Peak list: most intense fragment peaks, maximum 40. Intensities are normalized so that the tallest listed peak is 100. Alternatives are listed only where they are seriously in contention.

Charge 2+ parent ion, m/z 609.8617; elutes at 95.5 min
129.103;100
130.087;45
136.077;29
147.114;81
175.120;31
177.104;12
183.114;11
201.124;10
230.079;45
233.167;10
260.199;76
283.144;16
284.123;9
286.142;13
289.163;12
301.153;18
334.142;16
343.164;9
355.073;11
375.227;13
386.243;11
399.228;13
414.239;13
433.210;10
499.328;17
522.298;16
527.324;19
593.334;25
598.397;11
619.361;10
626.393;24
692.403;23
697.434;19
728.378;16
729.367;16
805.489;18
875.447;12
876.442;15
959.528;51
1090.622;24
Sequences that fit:
* KGDLLVAFDIK 0.99
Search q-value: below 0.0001
Fragment ions: 129.103 y1-H2O; 130.087 y1-NH3; 147.114 y1; 260.199 y2; 283.144 b3-H2O; 284.123 b3-NH3; 286.142 internal GDL; 301.153 b3; 334.142 internal AFD; 375.227 y3; 386.243 a4; 399.228 internal GDLL; 414.239 b4; 433.210 internal VAFD; 499.328 a5; 522.298 y4; 527.324 b5; 593.334 y5; 598.397 a6; 626.393 b6; 692.403 y6; 697.434 b7; 805.489 y7; 959.528 b9; 1090.622 y10

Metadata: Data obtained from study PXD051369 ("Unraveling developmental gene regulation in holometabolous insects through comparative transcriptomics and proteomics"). Sample origin: Bombyx mori. Conditions of this sample: material: whole animal; time: egg, freshly laid (white); stage: egg. Digestion: trypsin. The peptide ions were fragmented by HCD; the mass spectrometer was Orbitrap Exploris 480.